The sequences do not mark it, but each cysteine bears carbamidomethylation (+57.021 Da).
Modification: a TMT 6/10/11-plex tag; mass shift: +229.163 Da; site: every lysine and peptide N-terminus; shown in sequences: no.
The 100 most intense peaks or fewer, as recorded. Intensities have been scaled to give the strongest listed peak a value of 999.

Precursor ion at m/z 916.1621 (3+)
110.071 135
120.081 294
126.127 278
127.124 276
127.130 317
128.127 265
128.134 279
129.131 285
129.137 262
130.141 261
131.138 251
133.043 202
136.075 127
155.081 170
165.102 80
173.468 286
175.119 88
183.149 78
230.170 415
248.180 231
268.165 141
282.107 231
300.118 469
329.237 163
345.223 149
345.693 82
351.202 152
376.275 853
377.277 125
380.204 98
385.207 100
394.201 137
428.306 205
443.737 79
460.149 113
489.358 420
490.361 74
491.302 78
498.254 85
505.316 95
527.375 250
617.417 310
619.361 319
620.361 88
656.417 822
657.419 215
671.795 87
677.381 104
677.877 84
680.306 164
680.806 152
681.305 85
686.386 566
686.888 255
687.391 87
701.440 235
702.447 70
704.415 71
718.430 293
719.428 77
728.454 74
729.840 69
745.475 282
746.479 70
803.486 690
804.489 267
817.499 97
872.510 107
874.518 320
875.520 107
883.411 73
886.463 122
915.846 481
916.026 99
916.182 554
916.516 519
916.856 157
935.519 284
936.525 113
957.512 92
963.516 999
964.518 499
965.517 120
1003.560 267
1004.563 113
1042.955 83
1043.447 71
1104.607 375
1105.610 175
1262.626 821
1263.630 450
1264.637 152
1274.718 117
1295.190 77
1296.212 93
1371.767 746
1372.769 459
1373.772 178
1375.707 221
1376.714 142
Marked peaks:
376.275,y1 +K
489.358,y2 +L
617.417,y3 +Q
745.475,y4 +Q
874.518,y5 +E
1003.560,y6 +E
1104.607,y7 +T
1274.718,y9 +GL
1371.767,y10 +P
686.386,y10^2
329.237,b1 +V
428.306,b2 +V
527.375,b3 +V
656.417,b4 +E
803.486,b5 +F
963.516,b6 +C
1262.626,b9 +PSD
1375.707,b10 +I
728.454,y4-NH3
677.381,y10-H2O^2
935.519,a6
155.081,internal PG
268.165,internal IPG
282.107,internal PSD-H2O
300.118,internal PSD
460.149,internal CPSD
498.254,internal PGLTE
120.081,imm. F
133.043,imm. C(cam)
230.170,cleaved tag
126.127,reporter ion
127.124,reporter ion
127.130,reporter ion
128.127,reporter ion
128.134,reporter ion
129.131,reporter ion
129.137,reporter ion
130.141,reporter ion
131.138,reporter ion
377.277,y1+i
490.361,y2+i
657.419,b4+i
677.877,y10-H2O^2+i
686.888,y10^2+i
687.391,y10^2+2i
746.479,y4+i
804.489,b5+i
875.520,y5+i
936.525,a6+i
964.518,b6+i
965.517,b6+2i
1004.563,y6+i
1105.610,y7+i
1263.630,b9+i
1264.637,b9+2i
1372.769,y10+i
1373.772,y10+2i
1376.714,b10+i
Hits:
  VVVEFCPSDIPGLTEEQQLK - very strong, 99%
Elemental formula: C117[13C]8H202N26[15N]2O38S
Calculated monoisotopic mass: 2745.4665 Da
Precursor error: -0.7 ppm
Backbone bonds with an ion: 16 of 19
Species: Chaetomium thermophilum
Stretches of unproven order: P7-D9, G12-L13

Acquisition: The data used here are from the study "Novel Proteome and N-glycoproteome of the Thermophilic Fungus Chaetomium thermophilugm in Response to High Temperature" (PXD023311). The biological source of the sample is Thermochaetoides thermophila. The sample: strain: CGMCC 3.17990; material: mycelium; medium: CCM medium; time: 3 days growth; temperature: 30, 50 and 55 °C mixed in one TMT set; fraction: 17. Protease: trypsin. Recorded with HCD fragmentation (instrument: Q Exactive Plus).